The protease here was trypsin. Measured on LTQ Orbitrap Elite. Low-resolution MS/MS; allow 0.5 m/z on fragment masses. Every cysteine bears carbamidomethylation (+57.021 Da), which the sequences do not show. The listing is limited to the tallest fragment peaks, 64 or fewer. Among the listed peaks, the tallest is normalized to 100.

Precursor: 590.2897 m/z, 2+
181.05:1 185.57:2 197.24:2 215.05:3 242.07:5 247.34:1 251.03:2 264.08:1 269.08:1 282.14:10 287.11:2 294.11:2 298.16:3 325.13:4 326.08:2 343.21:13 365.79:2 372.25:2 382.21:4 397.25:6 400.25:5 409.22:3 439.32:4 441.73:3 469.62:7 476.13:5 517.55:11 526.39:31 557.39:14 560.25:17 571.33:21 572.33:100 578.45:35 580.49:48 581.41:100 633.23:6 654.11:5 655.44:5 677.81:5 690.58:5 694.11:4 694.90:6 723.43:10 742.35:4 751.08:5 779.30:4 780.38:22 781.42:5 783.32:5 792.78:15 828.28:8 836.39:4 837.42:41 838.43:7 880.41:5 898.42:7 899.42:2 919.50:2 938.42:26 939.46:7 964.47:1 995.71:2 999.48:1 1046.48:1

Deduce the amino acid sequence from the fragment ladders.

Given a precursor m/z of 590.2897 and a charge of 2+, the neutral mass equals 1178.565 Da.

Series: y; read from: C-terminus; start: water plus a proton (19.018):
y 282.14: +263.12 = a stretch that the mass alone does not identify
y 397.25: +115.11 = D
y 560.25: +163.00 = Y
y 723.43: +163.18 = Y
y 780.38: +56.95 = G
y 837.42: +57.04 = G
y 938.42: +101.00 = T
From the last y ion to the intact peptide (MH+): 241.15 = perhaps K/Q + L/I (order unknown)

With a proton (1.007) as the starting point, the b ladder from the N-terminus reads:
b 242.07: +241.06 = perhaps K/Q + L/I (order unknown)
b 343.21: +101.14 = T
b 400.25: +57.04 = G
b 783.32: +383.07 = a stretch that the mass alone does not identify
b 898.42: +115.10 = D
b 999.48: +101.06 = T
Delta mass, final b ion to full peptide (MH+ minus water): 162.08 = a stretch that the mass alone does not identify

These singly charged ions give only part of the sequence: <241.06>TGGYYDT<162.08>.

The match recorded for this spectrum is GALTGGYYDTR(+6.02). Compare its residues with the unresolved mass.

241.06 Da is GAL, whose residues add up to 241.143.
162.08 Da is R(+6.02), whose residues add up to 162.121.
Whole peptide: calculated 1178.566 Da, measured 1178.565.

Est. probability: 0.99
Fragment ions:
| m/z | ion |
|---|---|
| 581.41 | precursor-18^2 |
| 837.42 | y7 |
| 526.39 | y9^2 |
| 938.42 | y8 |
| 780.38 | y6 |
| 560.25 | y4 |
| 343.21 | b4 |
| 517.55 | y9-18^2 |
| 282.14 | y2 |
| 723.43 | y5 |
| 838.43 | y7 M+1 |
| 939.46 | y8 M+1 |
| 898.42 | b9 |
| 397.25 | y3 |
| 781.42 | y6 M+1 |
| 400.25 | b5 |
| 783.32 | b8 |
| 880.41 | b9-18 |
| 242.07 | b3 |
| 382.21 | b5-18 |
| 325.13 | b4-18 |
| 439.32 | b6-18 |
| 372.25 | a5 |
| 899.42 | b9 M+1 |
| 999.48 | b10 |